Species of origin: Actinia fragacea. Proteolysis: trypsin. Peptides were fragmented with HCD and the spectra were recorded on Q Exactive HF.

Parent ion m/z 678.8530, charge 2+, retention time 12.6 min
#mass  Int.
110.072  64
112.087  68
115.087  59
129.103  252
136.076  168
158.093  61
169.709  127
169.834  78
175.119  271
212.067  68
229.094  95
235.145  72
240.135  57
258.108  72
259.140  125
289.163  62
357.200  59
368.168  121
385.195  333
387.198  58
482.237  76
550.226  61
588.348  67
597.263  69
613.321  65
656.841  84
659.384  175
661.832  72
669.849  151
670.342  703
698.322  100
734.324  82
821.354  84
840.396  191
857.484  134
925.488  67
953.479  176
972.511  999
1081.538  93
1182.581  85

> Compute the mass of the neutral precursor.
1355.691 Da; that is (m/z − 1.00728) times 2.

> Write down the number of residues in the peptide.
Its length is 12 residues.

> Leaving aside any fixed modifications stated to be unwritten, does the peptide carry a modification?
No.

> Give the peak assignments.
175.12 y1 +R
588.35 y5
659.38 y6 +A
972.51 y9 +PSE
229.09 b2 +NN
385.20 b3 +R
698.32 b6 +PSE
840.40 b8 +AA
953.48 b9 +L
1081.54 b10 +Q
1182.58 b11 +T
158.09 y1-NH3
259.14 y2-NH3
387.20 y3-NH3
613.32 y11-NH3 2+
212.07 b2-NH3
368.17 b3-NH3
357.20 a3
925.49 a9
669.85 precursor-H2O 2+
670.34 precursor-NH3 2+
112.09 immonium R-NH3

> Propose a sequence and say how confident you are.
NNRPSEAALQTR - confident, 99%